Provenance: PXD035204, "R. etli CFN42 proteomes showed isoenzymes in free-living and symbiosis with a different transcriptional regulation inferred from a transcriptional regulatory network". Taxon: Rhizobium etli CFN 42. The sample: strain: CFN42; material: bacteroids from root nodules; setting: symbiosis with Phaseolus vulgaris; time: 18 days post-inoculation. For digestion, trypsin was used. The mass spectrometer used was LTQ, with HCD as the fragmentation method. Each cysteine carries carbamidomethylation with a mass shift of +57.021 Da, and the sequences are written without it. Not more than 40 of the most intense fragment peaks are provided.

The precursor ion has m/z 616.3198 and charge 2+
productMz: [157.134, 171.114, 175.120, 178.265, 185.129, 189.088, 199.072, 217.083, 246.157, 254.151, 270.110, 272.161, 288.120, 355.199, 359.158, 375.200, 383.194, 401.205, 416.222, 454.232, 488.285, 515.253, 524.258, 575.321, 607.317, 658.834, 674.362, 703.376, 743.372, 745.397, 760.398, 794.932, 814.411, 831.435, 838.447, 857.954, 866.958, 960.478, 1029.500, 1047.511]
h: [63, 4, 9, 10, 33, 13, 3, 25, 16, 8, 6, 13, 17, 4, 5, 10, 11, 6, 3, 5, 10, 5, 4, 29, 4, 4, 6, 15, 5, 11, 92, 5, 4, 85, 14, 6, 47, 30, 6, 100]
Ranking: {"ALSEAGQSLEAR": 0.99}
Modified residues: none | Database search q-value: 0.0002 | Stretches of unproven order: A1-L2
Interpreted peaks: a2 = 157.134, y1 = 175.120, b2 = 185.129, int. SE-CO = 189.088, int. SE-H2O = 199.072, int. SE = 217.083, y2 = 246.157, b3-H2O = 254.151, int. SEA-H2O = 270.110, b3 = 272.161, int. SEA = 288.120, y3 = 375.200, b4-H2O = 383.194, b4 = 401.205, y8^2 = 416.222, b5-H2O = 454.232, y4 = 488.285, y10-H2O^2 = 515.253, y10^2 = 524.258, y5 = 575.321, precursor-H2O^2 = 607.317, y6 = 703.376, y7-NH3 = 743.372, y7 = 760.398, y8-NH3 = 814.411, y8 = 831.435, y9 = 960.478, y10-H2O = 1029.500, y10 = 1047.511